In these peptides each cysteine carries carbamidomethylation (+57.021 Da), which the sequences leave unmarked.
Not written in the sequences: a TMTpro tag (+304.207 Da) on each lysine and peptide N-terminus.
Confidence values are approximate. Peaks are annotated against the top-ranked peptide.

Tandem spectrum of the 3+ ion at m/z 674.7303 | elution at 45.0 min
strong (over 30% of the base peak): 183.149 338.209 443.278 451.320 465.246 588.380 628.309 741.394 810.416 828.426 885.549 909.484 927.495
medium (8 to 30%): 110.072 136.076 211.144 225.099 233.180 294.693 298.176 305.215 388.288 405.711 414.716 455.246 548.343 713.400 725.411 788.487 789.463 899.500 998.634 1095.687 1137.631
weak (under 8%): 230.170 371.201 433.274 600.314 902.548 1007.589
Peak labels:
451.320  y1
588.380  y2
294.693  y2^2
338.209  y3^2
885.549  y5
443.278  y5^2
998.634  y6
1095.687  y7
548.343  y7^2
465.246  b1
628.309  b2
741.394  b3
828.426  b4
927.495  b5
1137.631  b7
810.416  b4-18
909.484  b5-18
600.314  a2
713.400  a3
899.500  a5
183.149  internal PL-28
211.144  internal PL
225.099  internal SH
298.176  internal PIS
110.072  immonium H
136.076  immonium Y
305.215  intact tag
Sequences that fit:
1. CYLSVPLPISHK	almost certain, 99%
Modified residues: only the fixed ones; Mass error: +3.0 ppm; Matched intensity: 88%; Backbone bonds with an ion: 10 of 11; Organism: Homo sapiens; Precursor neutral mass: 2021.169 Da; Order taken from the database: P8-I9

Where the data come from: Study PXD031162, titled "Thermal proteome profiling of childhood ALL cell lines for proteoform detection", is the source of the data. The sample analysed here came from Homo sapiens. Recorded for this sample: material: cells; health: childhood B cell precursor acute lymphoblastic leukemia; extract: soluble protein after heat treatment; fraction: 57. Proteins were subjected to digestion with trypsin. Peptides were fragmented with HCD and the spectra were recorded on Q Exactive HF.